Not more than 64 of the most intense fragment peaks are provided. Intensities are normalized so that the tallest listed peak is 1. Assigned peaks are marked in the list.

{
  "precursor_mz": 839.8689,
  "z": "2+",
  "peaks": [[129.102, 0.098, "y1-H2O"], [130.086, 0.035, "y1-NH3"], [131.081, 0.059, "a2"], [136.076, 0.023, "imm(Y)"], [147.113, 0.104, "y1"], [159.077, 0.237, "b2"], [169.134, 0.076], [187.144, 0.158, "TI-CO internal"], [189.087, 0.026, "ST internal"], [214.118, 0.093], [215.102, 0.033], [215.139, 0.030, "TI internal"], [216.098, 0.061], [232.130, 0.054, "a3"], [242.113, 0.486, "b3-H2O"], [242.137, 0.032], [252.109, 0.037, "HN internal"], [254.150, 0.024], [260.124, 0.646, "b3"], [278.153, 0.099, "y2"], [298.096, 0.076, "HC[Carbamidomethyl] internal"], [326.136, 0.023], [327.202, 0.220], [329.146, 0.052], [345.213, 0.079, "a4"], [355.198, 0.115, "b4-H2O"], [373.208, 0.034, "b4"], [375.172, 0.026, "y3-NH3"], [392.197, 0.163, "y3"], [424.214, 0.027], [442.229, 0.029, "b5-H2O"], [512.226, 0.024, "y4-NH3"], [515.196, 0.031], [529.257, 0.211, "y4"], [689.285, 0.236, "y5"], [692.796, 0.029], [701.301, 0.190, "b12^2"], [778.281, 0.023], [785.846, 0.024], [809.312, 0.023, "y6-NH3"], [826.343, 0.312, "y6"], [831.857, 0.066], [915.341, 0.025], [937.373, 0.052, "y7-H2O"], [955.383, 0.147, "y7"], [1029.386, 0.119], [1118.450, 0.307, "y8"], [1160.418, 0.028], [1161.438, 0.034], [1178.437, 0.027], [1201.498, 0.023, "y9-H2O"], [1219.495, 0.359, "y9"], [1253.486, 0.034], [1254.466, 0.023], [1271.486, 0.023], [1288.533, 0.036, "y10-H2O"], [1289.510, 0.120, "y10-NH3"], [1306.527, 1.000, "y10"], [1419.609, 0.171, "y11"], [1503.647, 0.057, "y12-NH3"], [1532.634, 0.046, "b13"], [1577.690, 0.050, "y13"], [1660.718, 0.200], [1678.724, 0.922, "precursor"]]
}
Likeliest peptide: TGTISTYEHC[Carbamidomethyl]HNMK - 99%
Elemental formula: C69H107N21O24S2
Explained intensity: 84%
Backbone bonds with an ion: 13 of 13
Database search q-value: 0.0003
Protein match: Tr-type G domain-containing protein (NEMVEDRAFT_v1g162182, A7RSB9)
Residues: 454-467
Taxon: Nematostella vectensis
Measured neutral mass: 1677.723 Da

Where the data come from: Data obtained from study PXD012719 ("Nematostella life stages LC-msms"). Sampled organism(s): Nematostella vectensis. The digestion used trypsin. Spectra were acquired on Q Exactive. The peak lists were processed by MaxQuant, which moves fragments of known charge to their 1+ m/z.